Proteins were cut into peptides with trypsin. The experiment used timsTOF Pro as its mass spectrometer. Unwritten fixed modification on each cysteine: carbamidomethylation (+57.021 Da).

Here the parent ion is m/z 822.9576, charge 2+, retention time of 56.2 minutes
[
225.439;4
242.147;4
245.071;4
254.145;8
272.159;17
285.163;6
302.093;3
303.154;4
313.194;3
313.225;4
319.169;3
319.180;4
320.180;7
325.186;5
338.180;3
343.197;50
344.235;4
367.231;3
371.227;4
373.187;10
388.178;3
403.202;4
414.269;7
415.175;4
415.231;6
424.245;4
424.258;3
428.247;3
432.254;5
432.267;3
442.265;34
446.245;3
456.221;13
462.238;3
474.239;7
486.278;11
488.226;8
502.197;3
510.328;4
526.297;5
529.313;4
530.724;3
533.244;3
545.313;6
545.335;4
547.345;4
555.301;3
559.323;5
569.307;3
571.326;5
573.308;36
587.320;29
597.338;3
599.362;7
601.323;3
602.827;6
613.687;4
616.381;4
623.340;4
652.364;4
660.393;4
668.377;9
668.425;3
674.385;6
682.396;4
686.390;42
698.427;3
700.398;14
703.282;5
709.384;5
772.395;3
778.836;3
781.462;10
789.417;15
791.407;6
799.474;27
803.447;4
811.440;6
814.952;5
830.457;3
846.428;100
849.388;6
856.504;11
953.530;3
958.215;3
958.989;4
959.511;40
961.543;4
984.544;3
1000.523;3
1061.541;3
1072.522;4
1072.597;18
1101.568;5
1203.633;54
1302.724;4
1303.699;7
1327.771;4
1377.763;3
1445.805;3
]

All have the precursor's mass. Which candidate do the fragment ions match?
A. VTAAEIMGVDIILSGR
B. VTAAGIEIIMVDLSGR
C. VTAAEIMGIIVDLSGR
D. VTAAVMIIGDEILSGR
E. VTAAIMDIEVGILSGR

Select D (VTAAVMIIGDEILSGR).

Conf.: confident
Fragment matches:
y3 319.169
y4 432.254
y5 545.335
y6 674.385
y7 789.417
y8 846.428
y9 959.511
y10 1072.597
y11 1203.633
y12 1302.724
b3 272.159
b4 343.197
b5 442.265
b6 573.308
b7 686.390
b8 799.474
b9 856.504
y4-NH3 415.231
y7-NH3 772.395
b3-H2O 254.145
b4-H2O 325.186
b5-H2O 424.258
b6-H2O 555.301
b7-H2O 668.377
b8-H2O 781.462
a5 414.269
a6 545.313
int(AAV) 242.147
int(ILSG) 371.227
int(AAVM) 373.187